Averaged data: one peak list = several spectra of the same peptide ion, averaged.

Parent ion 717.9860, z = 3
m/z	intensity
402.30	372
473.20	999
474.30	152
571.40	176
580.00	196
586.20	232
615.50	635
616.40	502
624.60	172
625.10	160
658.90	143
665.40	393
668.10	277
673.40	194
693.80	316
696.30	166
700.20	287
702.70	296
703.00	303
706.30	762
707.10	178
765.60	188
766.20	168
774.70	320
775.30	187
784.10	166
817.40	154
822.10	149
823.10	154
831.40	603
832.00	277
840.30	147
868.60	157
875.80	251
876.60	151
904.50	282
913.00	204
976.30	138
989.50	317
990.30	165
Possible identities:
1. FYNGDC[+57.0215]AM[+15.9949]TTASSGSLANIR | 90%
Elemental formula: C88H138N26O33S2 | Monoisotopic mass: 2150.9361 Da | Backbone bonds with an ion: 7 of 19 | Protein match: sn-glycerol-3-phosphate-binding periplasmic protein UgpB (ugpB, P0AG80) | Taxon: Escherichia coli | Residues whose order the peaks leave open: F1-A11, S13-G14, N18-I19
Fragment ions:
402.30	372	y3
473.20	999	y4
474.30	152	y4 iso1
571.40	176	none
580.00	196	none
586.20	232	y5
615.50	635	none
616.40	502	none
624.60	172	b11++
625.10	160	none
658.90	143	none
665.40	393	none
668.10	277	none
673.40	194	y6
693.80	316	none
696.30	166	none
700.20	287	none
702.70	296	none
703.00	303	b13-H2O++
706.30	762	none
707.10	178	none
765.60	188	none
766.20	168	none
774.70	320	b15-H2O++
775.30	187	none
784.10	166	b15++
817.40	154	y8
822.10	149	none
823.10	154	none
831.40	603	b16-H2O++
832.00	277	none
840.30	147	b16++
868.60	157	none
875.80	251	b17++
876.60	151	none
904.50	282	y9
913.00	204	none
976.30	138	none
989.50	317	b19++
990.30	165	none

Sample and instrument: The sample is from Escherichia coli. Fragmentation was done with CID. Fragment m/z values are accurate only to about 0.5.